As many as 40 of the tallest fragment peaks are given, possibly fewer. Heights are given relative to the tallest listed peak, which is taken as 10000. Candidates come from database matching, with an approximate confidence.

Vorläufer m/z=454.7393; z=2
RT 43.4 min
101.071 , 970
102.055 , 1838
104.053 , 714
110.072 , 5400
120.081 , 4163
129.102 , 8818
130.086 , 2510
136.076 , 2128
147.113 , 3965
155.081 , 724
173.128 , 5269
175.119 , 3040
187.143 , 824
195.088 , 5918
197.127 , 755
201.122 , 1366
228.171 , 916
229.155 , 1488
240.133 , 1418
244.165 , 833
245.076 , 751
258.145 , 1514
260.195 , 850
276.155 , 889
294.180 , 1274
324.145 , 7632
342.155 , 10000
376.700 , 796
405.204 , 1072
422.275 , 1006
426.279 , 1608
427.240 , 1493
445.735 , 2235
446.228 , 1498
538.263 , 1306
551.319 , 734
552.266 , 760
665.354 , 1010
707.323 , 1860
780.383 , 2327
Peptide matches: {"KDIFEEK": "90%"}
Monoisotopic mass: 907.4651 Da
Share of listed intensity explained: 35%
Measured neutral mass: 907.464 Da
Assigned peaks:
- Imm-E, 102.055
- Imm-F, 120.081
- y1-H2O+, 129.102
- y1-NH3+, 130.086
- y1+, 147.113
- y2-H2O+, 258.145
- y2+, 276.155
- y3+, 405.204
- precursor-H2O++, 445.735
- precursor-NH3++, 446.228
- y4+, 552.266
- y5+, 665.354
- y6+, 780.383

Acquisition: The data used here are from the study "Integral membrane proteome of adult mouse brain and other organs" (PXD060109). Origin (species): Mus musculus. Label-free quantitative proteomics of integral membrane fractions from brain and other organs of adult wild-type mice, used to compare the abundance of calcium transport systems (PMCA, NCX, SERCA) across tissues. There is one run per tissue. Recorded for this sample: genotype: wild type; material: forebrain; extract: integral membrane fraction (carbonate-extracted); time: adult. Proteins were proteolysed with trypsin.